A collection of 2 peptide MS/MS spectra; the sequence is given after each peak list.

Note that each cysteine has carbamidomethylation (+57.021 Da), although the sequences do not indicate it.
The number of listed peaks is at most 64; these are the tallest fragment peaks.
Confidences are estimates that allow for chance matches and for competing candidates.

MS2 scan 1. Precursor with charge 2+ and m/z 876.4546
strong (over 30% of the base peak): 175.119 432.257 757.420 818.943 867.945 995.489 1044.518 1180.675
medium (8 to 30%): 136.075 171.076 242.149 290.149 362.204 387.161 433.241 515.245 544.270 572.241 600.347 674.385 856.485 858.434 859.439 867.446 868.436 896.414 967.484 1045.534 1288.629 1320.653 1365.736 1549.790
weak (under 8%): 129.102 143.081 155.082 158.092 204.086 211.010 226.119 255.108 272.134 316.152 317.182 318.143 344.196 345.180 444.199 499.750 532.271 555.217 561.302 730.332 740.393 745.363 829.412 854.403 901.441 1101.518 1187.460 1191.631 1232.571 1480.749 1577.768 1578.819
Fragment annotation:
175.119: y1
432.257: y4
561.302: y5
757.420: y7
856.485: y8
1180.675: y11
1365.736: y13
1480.749: y14
818.943: y15++
272.134: b2
387.161: b3
572.241: b5
896.414: b8
995.489: b9
1191.631: b11
1320.653: b12
1577.768: b15
158.092: y1-NH3
544.270: y5-NH3
740.393: y7-NH3
255.108: b2-NH3
555.217: b5-NH3
1549.790: a15
867.446: precursor-H2O++
867.945: precursor-NH3++
226.119: int QP
Candidate sequences:
1. DRDGQPQVVPVEGSLR	confident
Elemental formula: C73H122N24O26 | Backbone bonds with an ion: 9 of 15

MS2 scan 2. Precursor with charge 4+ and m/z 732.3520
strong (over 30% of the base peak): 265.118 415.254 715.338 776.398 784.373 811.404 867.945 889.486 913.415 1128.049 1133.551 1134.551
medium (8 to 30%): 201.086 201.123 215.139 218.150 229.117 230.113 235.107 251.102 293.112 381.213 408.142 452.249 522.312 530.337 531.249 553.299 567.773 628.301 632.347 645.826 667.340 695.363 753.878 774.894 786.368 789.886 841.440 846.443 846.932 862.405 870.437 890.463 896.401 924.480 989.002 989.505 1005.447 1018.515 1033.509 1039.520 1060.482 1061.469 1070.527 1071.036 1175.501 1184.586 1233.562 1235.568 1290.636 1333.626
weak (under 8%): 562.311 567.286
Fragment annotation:
530.337: y5
632.347: y11++
753.878: y13++
811.404: y14++
867.945: y15++
924.480: y16++
989.002: y17++
1070.527: y18++
1128.049: y19++
1184.586: y20++
201.086: b2
452.249: y8-H2O++
1018.515: y9-H2O
408.142: int DYE
989.505: y17++ M+1
1071.036: y18++ M+1
Candidate sequences:
1. AEDGSVIDYELIDQDARDLYDAGVKR	fairly confident
Elemental formula: C125H196N34O47 | Backbone bonds with an ion: 11 of 25

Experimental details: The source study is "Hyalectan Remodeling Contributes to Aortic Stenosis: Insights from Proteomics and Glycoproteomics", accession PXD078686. Sample species: Homo sapiens. The peptides result from digestion with trypsin. The mass spectrometer used was Q Exactive HF, with HCD as the fragmentation method.